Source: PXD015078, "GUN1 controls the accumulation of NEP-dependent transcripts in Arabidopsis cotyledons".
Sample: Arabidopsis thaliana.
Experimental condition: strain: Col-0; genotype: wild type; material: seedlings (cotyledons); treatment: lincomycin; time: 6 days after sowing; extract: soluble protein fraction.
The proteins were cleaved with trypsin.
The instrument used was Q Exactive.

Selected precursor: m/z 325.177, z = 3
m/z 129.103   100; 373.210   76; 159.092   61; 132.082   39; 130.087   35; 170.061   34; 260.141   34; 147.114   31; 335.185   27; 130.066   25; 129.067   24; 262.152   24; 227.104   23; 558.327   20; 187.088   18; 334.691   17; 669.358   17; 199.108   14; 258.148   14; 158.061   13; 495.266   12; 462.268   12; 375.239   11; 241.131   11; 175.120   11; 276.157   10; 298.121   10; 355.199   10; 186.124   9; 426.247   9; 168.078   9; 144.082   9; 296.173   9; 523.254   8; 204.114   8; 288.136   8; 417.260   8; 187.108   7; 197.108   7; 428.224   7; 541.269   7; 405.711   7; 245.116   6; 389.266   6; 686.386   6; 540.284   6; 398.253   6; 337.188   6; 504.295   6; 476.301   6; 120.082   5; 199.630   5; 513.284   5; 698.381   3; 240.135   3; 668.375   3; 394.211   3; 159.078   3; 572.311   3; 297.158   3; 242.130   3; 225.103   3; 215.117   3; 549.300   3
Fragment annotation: 147.11 (y1 +K), 276.16 (y2 +E), 373.21 (y3 +P), 187.11 (y3++), 558.33 (y5 +GK), 686.39 (y6 +Q), 288.14 (b2 +TW), 129.10 (y1-H2O), 130.09 (y1-NH3), 258.15 (y2-H2O), 355.20 (y3-H2O), 668.38 (y6-H2O), 669.36 (y6-NH3), 334.69 (y6-H2O++), 335.19 (y6-NH3++), 428.22 (y7-NH3++), 260.14 (a2), 186.12 (int(GK)), 199.11 (int(PE-CO)), 227.10 (int(PE)), 159.09 (immonium W)
Plausible peptides:
1. TWQGKPEK: 99%
Molecular formula: C44H68N12O13
Monoisotopic mass: 972.5029 Da
Explained intensity: 56%